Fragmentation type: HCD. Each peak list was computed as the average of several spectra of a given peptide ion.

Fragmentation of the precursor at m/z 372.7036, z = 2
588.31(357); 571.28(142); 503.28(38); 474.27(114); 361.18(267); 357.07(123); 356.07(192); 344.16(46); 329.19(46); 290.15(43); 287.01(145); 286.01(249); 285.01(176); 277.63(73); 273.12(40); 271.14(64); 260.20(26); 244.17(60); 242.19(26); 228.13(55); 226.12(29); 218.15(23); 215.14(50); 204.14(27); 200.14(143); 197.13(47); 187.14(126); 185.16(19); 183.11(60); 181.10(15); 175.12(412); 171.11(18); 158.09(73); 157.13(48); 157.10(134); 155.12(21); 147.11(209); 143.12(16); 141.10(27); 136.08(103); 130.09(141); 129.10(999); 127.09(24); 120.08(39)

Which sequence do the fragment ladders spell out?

The 2+ precursor ion, m/z 372.7036, has neutral mass 743.393 Da.

We read the y series from the C-terminus, starting from water plus a proton (19.018):
y1 175.12: +156.10 = R
y2 290.15: +115.03 = D
y3 361.18: +71.03 = A
y4 474.27: +113.09 = L/I
y5 588.31: +114.04 = N
MH+ minus the last y ion: 156.09 = a gap (could be R, or G + V, in either order)

The b-ion series, read from the N-terminus, with a start of 1.007 (one proton):
b(n) 157.10: +156.09 = a gap (could be R, or G + V, in either order)
b(n) 271.14: +114.04 = N

Putting the steps together: <gap 156.09>NLADR. This is not a full sequence. Leu and Ile weigh the same, so both are written L.

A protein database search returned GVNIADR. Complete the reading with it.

GV accounts for the 156.09 gap (calc. 156.090).
Whole peptide: calculated 743.393 Da, measured 743.393.

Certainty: 0.99
Fragment annotation:
| m/z | ion |
|---|---|
| 129.10 | a2 |
| 157.10 | b2 |
| 158.09 | y1-NH3 |
| 175.12 | y1 |
| 200.14 | int. NI-CO |
| 228.13 | int. NI |
| 271.14 | b3 |
| 273.12 | y2-NH3 |
| 290.15 | y2 |
| 344.16 | y3-NH3 |
| 361.18 | y3 |
| 474.27 | y4 |
| 571.28 | y5-NH3 |
| 588.31 | y5 |